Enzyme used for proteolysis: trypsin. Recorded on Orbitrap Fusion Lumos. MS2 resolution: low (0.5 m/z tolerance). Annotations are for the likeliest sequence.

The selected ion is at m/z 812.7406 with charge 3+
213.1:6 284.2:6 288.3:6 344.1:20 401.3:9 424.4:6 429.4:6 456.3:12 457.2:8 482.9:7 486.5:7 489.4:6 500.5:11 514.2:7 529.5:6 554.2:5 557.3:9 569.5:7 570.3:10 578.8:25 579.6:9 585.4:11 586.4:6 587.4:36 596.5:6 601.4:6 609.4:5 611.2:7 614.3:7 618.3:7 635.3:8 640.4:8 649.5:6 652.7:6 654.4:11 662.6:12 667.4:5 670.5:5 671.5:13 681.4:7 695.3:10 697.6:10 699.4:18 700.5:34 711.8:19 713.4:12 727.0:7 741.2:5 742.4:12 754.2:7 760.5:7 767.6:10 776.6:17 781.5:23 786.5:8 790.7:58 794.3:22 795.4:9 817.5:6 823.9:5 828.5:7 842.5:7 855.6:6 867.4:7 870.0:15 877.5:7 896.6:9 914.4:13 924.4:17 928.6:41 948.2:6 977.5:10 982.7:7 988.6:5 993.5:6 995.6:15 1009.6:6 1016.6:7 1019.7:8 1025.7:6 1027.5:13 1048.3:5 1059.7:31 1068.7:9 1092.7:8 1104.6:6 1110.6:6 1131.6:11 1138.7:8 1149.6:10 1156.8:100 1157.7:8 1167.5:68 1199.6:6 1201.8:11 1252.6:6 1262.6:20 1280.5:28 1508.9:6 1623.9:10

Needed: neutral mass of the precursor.
In daltons, 2435.200, from (m/z − 1.00728) × 3.

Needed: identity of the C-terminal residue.
Arginine, R.

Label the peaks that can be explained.
y2 288.3, y3 401.3, y4 500.5, y5 587.4, y6 700.5, y8 928.6, y9 1059.7, y10 1156.8, y19++ 977.5, b8 695.3, b10 867.4, b11 924.4, b12 995.6, b14 1167.5, b15 1280.5, b24++ 1131.6, y5-H2O 569.5, y10-H2O 1138.7, y15-H2O++ 776.6, b12-H2O++ 489.4, b15-H2O 1262.6, b22-H2O++ 1009.6, y10 isotope 1157.7

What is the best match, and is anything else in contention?
GPVGDGPDGDGAGDLPMDLLSVLLR, 99%

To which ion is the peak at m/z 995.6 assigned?
m/z 995.6 is identified as b12, representing the first 12 residues (GPVGDGPDGDGA), charge 1+.